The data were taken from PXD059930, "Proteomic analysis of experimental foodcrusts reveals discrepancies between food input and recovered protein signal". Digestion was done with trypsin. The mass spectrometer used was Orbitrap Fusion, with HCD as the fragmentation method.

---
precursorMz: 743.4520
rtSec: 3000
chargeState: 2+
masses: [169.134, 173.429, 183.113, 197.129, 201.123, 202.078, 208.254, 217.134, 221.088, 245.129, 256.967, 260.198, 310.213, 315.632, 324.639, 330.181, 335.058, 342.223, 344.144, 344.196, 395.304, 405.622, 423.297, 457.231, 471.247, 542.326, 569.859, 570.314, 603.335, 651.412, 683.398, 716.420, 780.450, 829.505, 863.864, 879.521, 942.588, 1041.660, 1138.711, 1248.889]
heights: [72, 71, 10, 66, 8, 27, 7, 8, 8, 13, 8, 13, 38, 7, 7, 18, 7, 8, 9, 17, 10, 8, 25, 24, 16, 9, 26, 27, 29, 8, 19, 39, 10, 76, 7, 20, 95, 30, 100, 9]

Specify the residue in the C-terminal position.
K, that is, lysine.

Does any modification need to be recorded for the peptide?
No modification to report.

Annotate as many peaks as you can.
169.134 -> PV-CO internal | 183.113 -> b2-H2O+ | 197.129 -> PV internal | 201.123 -> b2+ | 217.134 -> FP-CO internal | 245.129 -> FP internal | 260.198 -> y2+ | 310.213 -> PVI internal | 330.181 -> b3-H2O+ | 344.144 -> DEV internal | 344.196 -> FPV internal | 423.297 -> PVIL internal | 457.231 -> IDEV internal | 471.247 -> LIDE internal | 569.859 -> y10++ | 603.335 -> y5+ | 651.412 -> PVILID internal | 716.420 -> y6+ | 829.505 -> y7+ | 942.588 -> y8+ | 1041.660 -> y9+ | 1138.711 -> y10+

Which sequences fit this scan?
LSFPVILIDEVLK
Match confidence: high, 99%

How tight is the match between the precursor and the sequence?
From the calculated m/z, 743.4500, an error of +2.7 ppm follows.

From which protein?
Calcium-transporting ATPase (atp2a1, A0A1S3R7R0, Salmo salar), residues 973 to 985 (not unique: other genes encoding it, 2).

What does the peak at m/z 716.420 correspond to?
Ion y6+ is the peak at m/z 716.420: the last 6 residues (IDEVLK), charge 1+.

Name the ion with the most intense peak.
m/z 1138.711 is identified as y10+, representing the last 10 residues (PVILIDEVLK), charge 1+.